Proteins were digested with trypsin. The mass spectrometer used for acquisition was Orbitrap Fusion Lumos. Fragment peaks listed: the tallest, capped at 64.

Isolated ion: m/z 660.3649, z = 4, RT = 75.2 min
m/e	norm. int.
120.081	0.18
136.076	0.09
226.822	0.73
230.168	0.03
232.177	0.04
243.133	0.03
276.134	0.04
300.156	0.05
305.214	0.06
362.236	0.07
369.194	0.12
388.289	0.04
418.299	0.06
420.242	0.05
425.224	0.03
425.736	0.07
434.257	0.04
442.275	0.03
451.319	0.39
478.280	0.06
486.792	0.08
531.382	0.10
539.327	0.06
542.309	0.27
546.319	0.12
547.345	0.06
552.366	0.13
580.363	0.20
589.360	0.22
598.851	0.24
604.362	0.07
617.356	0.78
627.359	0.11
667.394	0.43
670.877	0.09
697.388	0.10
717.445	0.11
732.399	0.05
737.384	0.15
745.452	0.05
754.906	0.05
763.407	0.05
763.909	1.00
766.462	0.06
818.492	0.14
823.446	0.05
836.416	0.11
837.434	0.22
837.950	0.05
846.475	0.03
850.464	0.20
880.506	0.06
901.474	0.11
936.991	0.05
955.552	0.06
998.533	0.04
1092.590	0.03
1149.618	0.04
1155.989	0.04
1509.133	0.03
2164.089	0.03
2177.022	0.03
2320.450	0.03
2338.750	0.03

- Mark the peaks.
  y1 +K[TMTpro] = 451.319 | y2 +E = 580.363 | y3 +S = 667.394 | y4 +V = 766.462 | b1 +[TMTpro]-D = 420.242 | b5 = 818.492 | b6 +H = 955.552 | b6^2 = 478.280 | b7^2 +Q = 542.309 | b8^2 +L = 598.851 | b9^2 +G = 627.359 | b10^2 +S = 670.877 | b12^2 +AD = 763.909 | b14^2 +FQ = 901.474 | b15^2 +A = 936.991 | b11-H2O^2 = 697.388 | b12-H2O^2 = 754.906 | FQ internal = 276.134 | imm. F = 120.081 | intact tag = 305.214

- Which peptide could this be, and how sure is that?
  1. [TMTpro]-DLSVVHQLGSADFQAVSEK[TMTpro], firm